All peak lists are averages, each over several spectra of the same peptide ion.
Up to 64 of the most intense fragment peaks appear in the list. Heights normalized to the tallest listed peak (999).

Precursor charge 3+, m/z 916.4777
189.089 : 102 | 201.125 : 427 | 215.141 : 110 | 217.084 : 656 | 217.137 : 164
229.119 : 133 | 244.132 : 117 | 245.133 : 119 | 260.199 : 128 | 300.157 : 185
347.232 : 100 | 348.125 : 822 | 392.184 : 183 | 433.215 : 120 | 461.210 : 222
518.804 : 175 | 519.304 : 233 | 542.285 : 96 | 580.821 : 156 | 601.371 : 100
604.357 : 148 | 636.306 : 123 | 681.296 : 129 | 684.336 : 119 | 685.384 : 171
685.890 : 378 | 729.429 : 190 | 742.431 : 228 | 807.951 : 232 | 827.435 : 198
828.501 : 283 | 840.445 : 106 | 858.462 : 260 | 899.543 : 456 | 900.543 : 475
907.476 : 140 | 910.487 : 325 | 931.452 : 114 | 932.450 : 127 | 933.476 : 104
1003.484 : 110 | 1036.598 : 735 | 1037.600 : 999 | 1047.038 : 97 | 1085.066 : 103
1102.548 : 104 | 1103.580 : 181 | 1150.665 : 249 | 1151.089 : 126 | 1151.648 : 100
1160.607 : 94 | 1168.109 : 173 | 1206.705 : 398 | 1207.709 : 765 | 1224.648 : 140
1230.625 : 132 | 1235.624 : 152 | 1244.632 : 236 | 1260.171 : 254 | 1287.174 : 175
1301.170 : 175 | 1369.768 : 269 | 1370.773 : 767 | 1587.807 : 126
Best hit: EVALELYVDRGNLDRAPWAMTSLK
How sure: 98%
Alternatives: none
Elemental formula: C122H195N33O37S | Calculated mass: 2746.4112 Da | Explained intensity: 24% | Backbone bonds with an ion: 11 of 23 | From protein: Aminopeptidase N (pepN, P04825) | Protein's organism: Escherichia coli
Fragment annotation: [(260.199, "y2"), (347.232, "y3"), (580.821, "y10 2+"), (858.462, "y15 2+"), (1047.038, "y18 2+"), (1103.580, "y19 2+"), (1168.109, "y20 2+"), (1224.648, "y21 2+"), (1260.171, "y22 2+"), (840.445, "y22 3+"), (229.119, "b2"), (300.157, "b3"), (542.285, "b5"), (1587.807, "b14"), (1085.066, "b19 2+"), (1244.632, "b22 2+"), (1301.170, "b23 2+"), (1235.624, "b22-H2O 2+"), (201.125, "a2"), (910.487, "prec-H2O 3+"), (433.215, "int MTSL")]

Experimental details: Species: Escherichia coli. Note that fragmentation was by HCD.